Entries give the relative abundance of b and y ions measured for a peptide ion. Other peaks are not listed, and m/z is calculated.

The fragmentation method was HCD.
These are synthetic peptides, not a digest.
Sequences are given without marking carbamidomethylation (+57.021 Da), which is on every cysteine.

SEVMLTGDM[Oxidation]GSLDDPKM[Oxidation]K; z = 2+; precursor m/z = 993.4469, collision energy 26
316.150	20	b3
519.296	100	y4
885.410	20	y16 2+
1467.598	20	b14

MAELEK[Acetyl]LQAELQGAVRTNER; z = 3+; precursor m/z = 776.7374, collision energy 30
175.119	8	y1
203.085	28	b2
332.127	42	b3
445.212	10	b4
515.773	4	y9 2+
572.315	13	y10 2+
574.254	3	b5
636.836	11	y11 2+
672.355	35	y12 2+
736.384	76	y13 2+
744.360	4	b6
792.926	99	y14 2+
857.444	4	b7
877.979	76	y15 2+
942.500	100	y16 2+
999.042	51	y17 2+
1063.564	40	y18 2+
1099.082	22	y19 2+

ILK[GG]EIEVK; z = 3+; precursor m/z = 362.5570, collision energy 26
147.113	70	y1
227.175	33	b2
235.160	11	b3 2+
244.658	3	y4 2+
246.181	100	y2
356.224	6	b5 2+
375.224	40	y3
430.248	41	y6 2+
486.790	49	y7 2+
488.308	60	y4
598.356	10	b4
617.350	93	y5
711.440	3	b5
859.488	16	y6

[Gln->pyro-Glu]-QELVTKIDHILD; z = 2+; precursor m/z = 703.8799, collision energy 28
247.129	20	y2
354.166	22	b3
360.213	3	y3
453.234	13	b4
477.766	6	y8 2+
497.272	4	y4
524.277	100	b9 2+
554.282	9	b5
580.819	35	b10 2+
637.361	9	b11 2+
725.383	7	y6
795.461	5	b7
853.478	9	y7
910.488	15	b8
954.525	19	y8
1047.547	40	b9
1053.594	5	y9
1160.631	10	b10

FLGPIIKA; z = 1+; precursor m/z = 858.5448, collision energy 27
218.150	16	y2
261.160	8	b2
318.181	8	b3
331.234	26	y3
415.234	11	b4
528.318	90	b5
541.371	33	y5
598.392	87	y6
641.402	100	b6
711.476	11	y7
769.497	24	b7

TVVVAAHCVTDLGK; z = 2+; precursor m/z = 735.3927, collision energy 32
147.113	16	y1
201.123	100	b2
204.134	45	y2
300.192	77	b3
317.218	41	y3
399.260	16	b4
432.245	9	y4
465.229	17	y8 2+
470.297	10	b5
500.748	10	y9 2+
533.293	16	y5
536.266	26	y10 2+
541.334	5	b6
585.800	38	y11 2+
632.361	13	y6
635.335	49	y12 2+
678.393	7	b7
684.869	6	y13 2+
792.392	36	y7
838.424	11	b8
929.451	52	y8
937.492	9	b9
1000.488	45	y9
1038.540	4	b10
1071.525	66	y10
1153.567	31	b11
1170.594	42	y11
1266.651	9	b12
1269.662	27	y12
1323.673	5	b13

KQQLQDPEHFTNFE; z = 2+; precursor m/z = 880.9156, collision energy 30
148.060	4	y1
257.161	17	b2
295.129	26	y2
385.219	18	b3
409.172	7	y3
498.303	14	b4
510.219	13	y4
552.775	49	b9 2+
626.309	21	b10 2+
657.288	9	y5
676.833	27	b11 2+
733.855	59	b12 2+
741.389	100	b6
794.347	27	y6
807.389	42	b13 2+
967.484	27	b8
1020.442	60	y8
1104.543	24	b9
1135.469	15	y9
1251.612	21	b10
1263.528	6	y10
1352.659	4	b11
1376.612	9	y11
1504.670	3	y12

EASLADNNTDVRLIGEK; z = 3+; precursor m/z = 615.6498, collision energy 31
147.113	10	y1
201.087	8	b2
276.155	2	y2
288.119	6	b3
333.177	17	y3
407.761	8	y7 2+
446.261	3	y4
515.798	3	y9 2+
559.345	2	y5
572.820	7	y10 2+
629.841	29	y11 2+
687.355	60	y12 2+
715.446	4	y6
722.873	100	y13 2+
779.415	14	y14 2+
822.931	22	y15 2+
858.450	2	y16 2+
929.541	6	y8
1030.589	5	y9
1144.632	3	y10
1258.675	2	y11
1373.702	1	y12
1444.739	1	y13

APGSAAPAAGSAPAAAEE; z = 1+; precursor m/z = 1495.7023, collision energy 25
313.151	2	b4
384.188	8	b5
455.225	16	b6
552.278	7	b7
587.267	36	y6
623.315	19	b8
658.304	9	y7
694.352	36	b9
745.336	1	y8
751.373	10	b10
802.358	7	y9
838.405	22	b11
873.395	13	y10
909.442	87	b12
1006.495	3	b13
1041.485	100	y12
1077.532	14	b14
1112.522	20	y13
1148.569	21	b15
1183.559	3	y14
1219.607	17	b16
1270.591	1	y15
1327.612	10	y16
1348.649	15	b17
1424.665	6	y17

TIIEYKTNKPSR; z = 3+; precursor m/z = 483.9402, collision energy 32
175.119	4	y1
215.139	32	b2
328.223	1	b3
351.698	2	y6 2+
359.204	20	y3
415.746	16	y7 2+
487.299	6	y4
497.277	44	y8 2+
561.799	34	y9 2+
601.342	15	y5
618.341	100	y10 2+
674.883	3	y11 2+
702.389	45	y6
830.484	16	y7
993.548	19	y8
1122.590	5	y9

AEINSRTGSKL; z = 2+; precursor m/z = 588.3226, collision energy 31
132.102	12	y1
201.087	85	b2
260.197	12	y2
314.171	13	b3
347.229	4	y3
404.250	2	y4
431.741	20	y8 2+
488.283	54	y9 2+
505.298	3	y5
522.775	9	b10 2+
552.804	24	y10 2+
661.399	7	y6
671.347	10	b6
748.431	29	y7
772.395	3	b7
829.416	8	b8
862.474	100	y8
916.448	29	b9
975.558	60	y9
1044.543	6	b10
1104.601	3	y10

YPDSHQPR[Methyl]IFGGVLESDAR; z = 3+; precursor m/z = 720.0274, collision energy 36
175.119	21	y1
246.156	100	y2
261.123	3	b2
361.183	2	y3
376.150	4	b3
448.215	10	y4
463.182	3	b4
577.258	8	y5
667.365	3	y12 2+
690.342	13	y6
715.891	56	y13 2+
779.920	32	y14 2+
848.450	17	y15 2+
855.934	3	b15 2+
891.966	38	y16 2+
903.453	10	y9
949.479	39	y17 2+
998.006	20	y18 2+
1050.521	10	y10
1163.605	3	y11